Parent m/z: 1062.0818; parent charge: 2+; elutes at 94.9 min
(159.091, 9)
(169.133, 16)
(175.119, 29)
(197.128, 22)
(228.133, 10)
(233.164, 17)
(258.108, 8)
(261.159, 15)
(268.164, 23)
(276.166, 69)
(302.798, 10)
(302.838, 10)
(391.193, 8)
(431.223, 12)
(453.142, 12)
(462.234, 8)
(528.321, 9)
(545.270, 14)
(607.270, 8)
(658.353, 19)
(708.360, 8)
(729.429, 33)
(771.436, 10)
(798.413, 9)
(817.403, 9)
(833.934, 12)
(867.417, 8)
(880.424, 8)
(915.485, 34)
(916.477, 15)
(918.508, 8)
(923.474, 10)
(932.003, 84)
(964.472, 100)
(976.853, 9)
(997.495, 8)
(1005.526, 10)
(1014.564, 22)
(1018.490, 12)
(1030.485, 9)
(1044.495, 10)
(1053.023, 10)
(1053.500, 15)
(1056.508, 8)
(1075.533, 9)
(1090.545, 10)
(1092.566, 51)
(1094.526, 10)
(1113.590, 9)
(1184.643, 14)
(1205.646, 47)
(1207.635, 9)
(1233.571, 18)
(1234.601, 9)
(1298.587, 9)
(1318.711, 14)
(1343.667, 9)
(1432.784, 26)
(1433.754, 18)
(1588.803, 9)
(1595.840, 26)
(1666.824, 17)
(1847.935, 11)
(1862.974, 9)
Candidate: LFPVAYNLIKPFLSEDTR
Conf.: 99%
Elemental formula: C101H155N23O27
Bonds covered: 14 of 17
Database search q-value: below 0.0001
Protein: SEC14-like protein 2 (Sec14l2, Q99J08)
Organism: Mus musculus
Observed mass: 2122.149 Da
Residues whose order the peaks leave open: P3-V4, F12-L13, S14-E15
Assignments:
964.472  y8
932.003  y16(2+)
276.166  y2
1092.566  y9
1205.646  y10
915.485  b16-H2O(2+)
175.119  y1
1595.840  y13
1432.784  y12
268.164  internal PVA
197.128  internal PV
1014.564  b9-NH3
658.353  internal PVAYNL
233.164  a2
169.133  internal PV-CO
261.159  b2
545.270  internal PVAYN
1318.711  y11
833.934  y14(2+)
1005.526  y17(2+)
923.474  y16-NH3(2+)
228.133  internal NL
798.413  y13(2+)
1862.974  y16
528.321  b5
1075.533  y9-NH3
918.508  b8
607.270  y5
462.234  internal AYNL
867.417  y7
391.193  y3

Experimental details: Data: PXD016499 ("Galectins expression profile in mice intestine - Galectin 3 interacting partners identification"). The sample derives from Mus musculus. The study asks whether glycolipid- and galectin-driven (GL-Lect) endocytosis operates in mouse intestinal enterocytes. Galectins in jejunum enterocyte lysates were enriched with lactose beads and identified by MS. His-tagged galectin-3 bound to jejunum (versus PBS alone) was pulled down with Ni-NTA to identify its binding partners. Experimental condition: strain: C57BL/6; material: jejunum enterocytes. Digestion of the proteins employed trypsin. Peptides were fragmented with HCD.